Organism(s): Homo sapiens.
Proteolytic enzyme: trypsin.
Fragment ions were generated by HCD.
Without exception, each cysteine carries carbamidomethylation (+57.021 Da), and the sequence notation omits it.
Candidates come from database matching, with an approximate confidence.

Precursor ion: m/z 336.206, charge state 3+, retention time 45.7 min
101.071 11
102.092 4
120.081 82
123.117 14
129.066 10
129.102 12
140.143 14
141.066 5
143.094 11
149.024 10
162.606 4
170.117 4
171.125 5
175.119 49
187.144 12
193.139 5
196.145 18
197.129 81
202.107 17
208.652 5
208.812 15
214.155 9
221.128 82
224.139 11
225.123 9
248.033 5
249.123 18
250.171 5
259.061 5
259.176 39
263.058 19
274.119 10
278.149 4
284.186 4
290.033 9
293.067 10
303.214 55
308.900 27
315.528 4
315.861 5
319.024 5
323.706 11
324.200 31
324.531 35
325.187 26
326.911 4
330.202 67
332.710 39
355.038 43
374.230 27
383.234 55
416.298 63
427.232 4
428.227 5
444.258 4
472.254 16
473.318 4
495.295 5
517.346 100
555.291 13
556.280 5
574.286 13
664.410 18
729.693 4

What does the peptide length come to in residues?
Its length is 8 residues.

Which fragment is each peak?
175.119 [y_1], 303.214 [y_2], 416.298 [y_3], 208.652 [y_3^2], 517.346 [y_4], 259.176 [y_4^2], 664.410 [y_5], 332.710 [y_5^2], 383.234 [y_6^2], 250.171 [y_4-H2O^2], 323.706 [y_5-H2O^2], 324.200 [y_5-NH3^2], 374.230 [y_6-H2O^2], 224.139 [b_2-H2O], 225.123 [b_2-NH3], 325.187 [b_3-H2O], 472.254 [b_4-H2O], 574.286 [b_5-NH3], 101.071 [a_1], 214.155 [a_2], 330.202 [precursor-H2O^3], 221.128 [internal-TF-CO], 249.123 [internal-TF], 120.081 [imm F]

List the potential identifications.
QLTFTLKR
Reliability: 99%
Other possibilities: -